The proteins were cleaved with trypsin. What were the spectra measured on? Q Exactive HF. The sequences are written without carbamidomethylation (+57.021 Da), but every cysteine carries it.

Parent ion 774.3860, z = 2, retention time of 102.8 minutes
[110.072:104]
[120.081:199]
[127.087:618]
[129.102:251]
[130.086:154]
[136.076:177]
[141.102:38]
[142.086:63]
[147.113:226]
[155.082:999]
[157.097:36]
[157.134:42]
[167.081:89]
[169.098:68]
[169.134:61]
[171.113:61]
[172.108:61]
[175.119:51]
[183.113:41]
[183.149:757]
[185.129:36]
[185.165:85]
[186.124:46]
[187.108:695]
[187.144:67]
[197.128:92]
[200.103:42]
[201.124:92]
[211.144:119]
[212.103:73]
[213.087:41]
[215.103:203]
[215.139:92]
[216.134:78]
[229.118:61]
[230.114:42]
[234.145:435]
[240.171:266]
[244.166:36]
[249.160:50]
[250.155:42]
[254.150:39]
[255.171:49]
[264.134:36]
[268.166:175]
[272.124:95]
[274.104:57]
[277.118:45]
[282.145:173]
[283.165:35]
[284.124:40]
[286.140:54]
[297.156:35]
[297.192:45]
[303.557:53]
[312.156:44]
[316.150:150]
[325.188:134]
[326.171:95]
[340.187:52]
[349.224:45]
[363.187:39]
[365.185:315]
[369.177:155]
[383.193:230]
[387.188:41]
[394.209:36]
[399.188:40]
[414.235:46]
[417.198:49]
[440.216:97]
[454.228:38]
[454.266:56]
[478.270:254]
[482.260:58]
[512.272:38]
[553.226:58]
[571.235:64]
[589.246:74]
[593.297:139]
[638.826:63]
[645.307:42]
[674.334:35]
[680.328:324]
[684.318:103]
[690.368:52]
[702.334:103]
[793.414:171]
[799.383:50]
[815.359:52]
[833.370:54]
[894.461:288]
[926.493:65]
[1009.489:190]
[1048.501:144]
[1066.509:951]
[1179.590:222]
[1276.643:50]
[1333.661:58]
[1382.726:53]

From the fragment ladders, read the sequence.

A neutral mass of 1546.757 Da follows from the precursor at m/z 774.3860 with charge 2+.

y series, read from the C-terminus, starting from water plus a proton (19.018):
y1 147.113: +128.095 = K
y2 234.145: +87.032 = S
y3 365.185: +131.040 = M
y4 478.270: +113.085 = L/I
y5 593.297: +115.027 = D
y6 680.328: +87.031 = S
y7 793.414: +113.086 = L/I
y8 894.461: +101.047 = T
y9 1009.489: +115.028 = D
y10 1066.509: +57.020 = G
y11 1179.590: +113.081 = L/I
y12 1276.643: +97.053 = P
y13 1333.661: +57.018 = G
The gap from the last y ion to the whole peptide (MH+) is 214.10, which corresponds to possibly D + V

b ladder, starting at 1.007 for a proton, read from the N-terminus:
b2 215.103: +214.096 = possibly D + V
b3 272.124: +57.021 = G
b4 369.177: +97.053 = P
b5 482.260: +113.083 = L/I

The steps fix <214.096>GPLGDTLSDLMSK, where a mass stands for residues that they leave open. Read L as L or I.

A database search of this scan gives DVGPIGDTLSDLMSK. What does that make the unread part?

214.096 = DV (calculated 214.095)
Total: 1546.755 Da calculated, 1546.757 Da from the precursor.

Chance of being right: 0.99
Ion assignments:
int. GP-CO 127.087
y1-H2O 129.102
y1-NH3 130.086
y1 147.113
int. GP 155.082
int. VG 157.097
int. IG 171.113
int. LS-H2O 183.113
int. PI-CO 183.149
a2 187.108
int. LS 201.124
int. PI 211.144
b2 215.103
y2-H2O 216.134
int. DL 229.118
y2 234.145
int. VGP 254.150
int. GPI 268.166
b3 272.124
int. GDT 274.104
int. IGD 286.140
int. LSD 316.150
int. GPIG 325.188
y3 365.185
b4 369.177
int. PIGD 383.193
int. IGDT 387.188
int. DTLS 417.198
a5 454.266
y4 478.270
b5 482.260
y5 593.297
y12^2+ 638.826
y6 680.328
y7 793.414
y8 894.461
y9 1009.489
y10-H2O 1048.501
y10 1066.509
y11 1179.590
y12 1276.643
y13 1333.661
Likely co-fragmented peptide: LTQAIETALGASLQHVIVDSEK [z=3] - b2 215.139, y3 363.187, b4 414.235, y6 690.368, y8 926.493, y13 1382.726